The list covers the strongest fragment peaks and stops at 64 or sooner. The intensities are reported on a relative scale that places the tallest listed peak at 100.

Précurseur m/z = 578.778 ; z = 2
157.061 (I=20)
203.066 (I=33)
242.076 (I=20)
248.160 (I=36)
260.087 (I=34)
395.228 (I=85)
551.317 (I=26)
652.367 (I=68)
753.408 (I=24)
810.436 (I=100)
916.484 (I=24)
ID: SDGSGTTGVFTK
Estimated confidence: 0.99
Competing matches: none close
Modified residues: none
Chemical formula: C48H77N13O20
Intensity explained: 91%
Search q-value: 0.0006
Order not shown by the fragments: S1-D2, G8-V9, T11-K12
Marked peaks: y2 248.160, y3 395.228, y5 551.317, y6 652.367, y7 753.408, y8 810.436, b2 203.066, b3 260.087, b3-H2O 242.076

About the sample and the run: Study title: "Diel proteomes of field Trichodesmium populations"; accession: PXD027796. Protein cleavage by trypsin. Mass spectrometer used: Q Exactive HF.